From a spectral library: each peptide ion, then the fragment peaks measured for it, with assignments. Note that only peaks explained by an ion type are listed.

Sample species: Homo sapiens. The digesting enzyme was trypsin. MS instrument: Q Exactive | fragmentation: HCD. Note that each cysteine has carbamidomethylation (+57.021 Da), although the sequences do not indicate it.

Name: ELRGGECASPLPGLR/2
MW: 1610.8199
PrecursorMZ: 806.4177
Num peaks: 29
102.055 5 a1
112.087 5 R-NH3 immonium
155.081 6 int(PG)
171.113 5 int(GL)
175.119 40 y1
215.139 9 a2
268.165 6 int(LPG)
288.203 5 y2
399.235 14 b3
425.250 38 y4-NH3
442.277 30 y4
642.320 12 b6
652.413 21 y6
676.843 11 y13-NH3++
685.351 7 y13++
739.445 15 y7
741.894 100 y14++
797.410 98 parent-H2O++
810.479 8 y8
873.386 6 b8
942.408 6 b9-H2O
960.415 13 b9
970.512 21 y9
1142.561 22 a11
1156.568 5 y11
1170.554 42 b11
1213.597 31 y12
1409.711 10 a14
1437.713 12 b14
Probability: 99%

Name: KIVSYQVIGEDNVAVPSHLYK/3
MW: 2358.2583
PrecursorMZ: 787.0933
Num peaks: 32
101.071 6 Q immonium
102.055 7 E immonium
110.071 29 H immonium
129.102 41 y1-H2O
136.076 11 Y immonium
147.113 11 y1
171.113 8 int(IG)
187.071 9 int(GE)
230.077 6 int(DN)
322.151 7 int(PSH)
341.254 12 b3
372.705 13 y6++
379.161 6 int(SYQ)
416.140 8 int(GEDN)
435.236 12 int(PSHL)
478.229 8 int(VSYQ)
560.319 6 y4
598.301 11 int(PSHLY)
673.850 6 b12++
719.408 18 b6
723.386 15 b13++
744.400 100 y6
818.476 39 b7
843.471 37 y7
914.508 80 y8
931.560 36 b8
988.580 8 b9
1117.626 6 b10
1127.617 6 y10
1232.650 12 b11
1346.691 24 b12
1428.709 12 y13
Probability: 99%